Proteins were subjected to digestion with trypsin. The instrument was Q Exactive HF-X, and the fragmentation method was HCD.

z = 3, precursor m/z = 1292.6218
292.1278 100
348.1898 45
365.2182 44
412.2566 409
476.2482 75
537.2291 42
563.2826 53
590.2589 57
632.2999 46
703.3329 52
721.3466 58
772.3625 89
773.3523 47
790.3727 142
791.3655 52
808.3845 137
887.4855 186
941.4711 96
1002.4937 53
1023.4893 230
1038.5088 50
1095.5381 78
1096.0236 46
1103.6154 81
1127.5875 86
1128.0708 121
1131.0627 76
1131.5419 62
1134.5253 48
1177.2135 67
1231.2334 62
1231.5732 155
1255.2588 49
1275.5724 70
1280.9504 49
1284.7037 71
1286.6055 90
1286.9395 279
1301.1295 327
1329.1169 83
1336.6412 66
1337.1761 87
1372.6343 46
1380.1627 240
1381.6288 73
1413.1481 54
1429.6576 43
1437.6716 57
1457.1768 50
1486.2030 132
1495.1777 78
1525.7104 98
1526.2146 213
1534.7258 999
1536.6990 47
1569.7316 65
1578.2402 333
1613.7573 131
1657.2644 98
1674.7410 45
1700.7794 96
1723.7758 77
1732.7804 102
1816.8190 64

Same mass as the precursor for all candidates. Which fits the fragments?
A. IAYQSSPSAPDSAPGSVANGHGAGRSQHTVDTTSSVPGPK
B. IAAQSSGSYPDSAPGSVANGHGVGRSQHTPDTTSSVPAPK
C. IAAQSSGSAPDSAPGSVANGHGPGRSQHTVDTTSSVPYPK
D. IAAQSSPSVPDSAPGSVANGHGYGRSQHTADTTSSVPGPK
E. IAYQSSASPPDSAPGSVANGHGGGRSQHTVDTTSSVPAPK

Final answer: E, IAYQSSASPPDSAPGSVANGHGGGRSQHTVDTTSSVPAPK.

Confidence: confident
Annotation:
m/z 292.13: int(YQ)
m/z 348.19: b3
m/z 365.22: int(VPAP)
m/z 412.26: y4
m/z 476.25: b4
m/z 563.28: b5
m/z 632.30: b6-H2O
m/z 703.33: b7-H2O
m/z 721.35: b7
m/z 790.37: b8-H2O
m/z 791.37: b8-NH3
m/z 808.38: b8
m/z 887.49: y9
m/z 941.47: y19^2
m/z 1002.49: b10
m/z 1038.51: y21^2
m/z 1095.54: y22^2
m/z 1131.06: y23^2
m/z 1231.23: y38^3
m/z 1231.57: y38^3 isotope
m/z 1275.57: b13
m/z 1286.61: prec-H2O^3
m/z 1286.94: prec-NH3^3
m/z 1301.13: y27^2
m/z 1329.12: b28-NH3^2
m/z 1336.64: y28^2
m/z 1372.63: b14
m/z 1380.16: y29^2
m/z 1429.66: b15
m/z 1437.67: b30^2
m/z 1486.20: y31^2
m/z 1495.18: b31^2
m/z 1525.71: y32-H2O^2
m/z 1526.21: y32-NH3^2
m/z 1534.73: y32^2
m/z 1536.70: b32-H2O^2
m/z 1569.73: y33-NH3^2
m/z 1578.24: y33^2
m/z 1613.76: y34^2
m/z 1657.26: y35^2
m/z 1674.74: b35-NH3^2
m/z 1700.78: y36^2
m/z 1723.78: b36-H2O^2
m/z 1732.78: b36^2
m/z 1816.82: b38^2